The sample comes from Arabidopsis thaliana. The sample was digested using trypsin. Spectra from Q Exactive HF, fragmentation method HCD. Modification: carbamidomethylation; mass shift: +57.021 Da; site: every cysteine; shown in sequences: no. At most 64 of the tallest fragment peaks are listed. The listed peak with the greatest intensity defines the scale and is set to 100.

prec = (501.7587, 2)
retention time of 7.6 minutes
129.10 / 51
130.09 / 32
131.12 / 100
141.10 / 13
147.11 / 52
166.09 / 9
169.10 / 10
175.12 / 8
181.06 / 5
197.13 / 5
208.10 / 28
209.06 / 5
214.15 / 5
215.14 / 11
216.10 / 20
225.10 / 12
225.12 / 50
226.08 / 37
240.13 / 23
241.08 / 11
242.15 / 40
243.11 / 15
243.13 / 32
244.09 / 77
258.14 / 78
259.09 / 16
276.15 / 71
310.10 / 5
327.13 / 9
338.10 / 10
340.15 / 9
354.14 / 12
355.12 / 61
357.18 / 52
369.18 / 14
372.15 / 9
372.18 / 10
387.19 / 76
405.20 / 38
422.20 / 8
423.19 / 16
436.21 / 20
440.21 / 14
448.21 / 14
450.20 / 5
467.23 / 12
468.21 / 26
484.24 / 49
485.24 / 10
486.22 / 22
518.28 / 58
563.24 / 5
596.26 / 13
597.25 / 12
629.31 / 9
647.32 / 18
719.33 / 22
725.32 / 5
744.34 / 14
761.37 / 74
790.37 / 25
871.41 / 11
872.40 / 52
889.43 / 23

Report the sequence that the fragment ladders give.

Precursor m/z = 501.7587, charge = 2+, neutral mass = 1001.503 Da.

y series, C-terminal end first, starting from the mass of water plus a proton (19.018):
y1 147.11: +128.09 = K
y2 276.15: +129.04 = E
y3 405.20: +129.05 = E
y4 518.28: +113.08 = L/I
y5 647.32: +129.04 = E
y6 761.37: +114.05 = N
y7 889.43: +128.06 = Q
Interval from the last y ion to the full peptide (MH+): 113.08 = L/I

b series, N-terminal end first, starting from the mass of a proton (1.007):
b2 242.15: +241.14 = tentatively L/I + Q, order unknown
b4 485.24: +243.09 = tentatively D + Q, or E + N, or G + W, order unknown

This spectrum was matched to IQNELEEK, which has a computed mass of 1001.503 Da. The masses do not tell L from I, so that choice is not read from the ladders.

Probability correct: 99%
Fragment assignments: 129.10 [y1-H2O] | 130.09 [y1-NH3] | 147.11 [y1] | 214.15 [a2] | 215.14 [internal EL-CO] | 216.10 [internal NE-CO] | 225.12 [b2-NH3] | 226.08 [internal NE-H2O] | 241.08 [internal EE-H2O] | 242.15 [b2] | 243.11 [internal QN] | 243.13 [internal EL] | 244.09 [internal NE] | 258.14 [y2-H2O] | 259.09 [internal EE] | 276.15 [y2] | 357.18 [internal NEL] | 372.18 [y6-H2O++] | 387.19 [y3-H2O] | 405.20 [y3] | 436.21 [y7-H2O++] | 467.23 [b4-H2O] | 468.21 [b4-NH3] | 485.24 [b4] | 486.22 [internal NELE] | 518.28 [y4] | 629.31 [y5-H2O] | 647.32 [y5] | 744.34 [y6-NH3] | 761.37 [y6] | 871.41 [y7-H2O] | 872.40 [y7-NH3] | 889.43 [y7]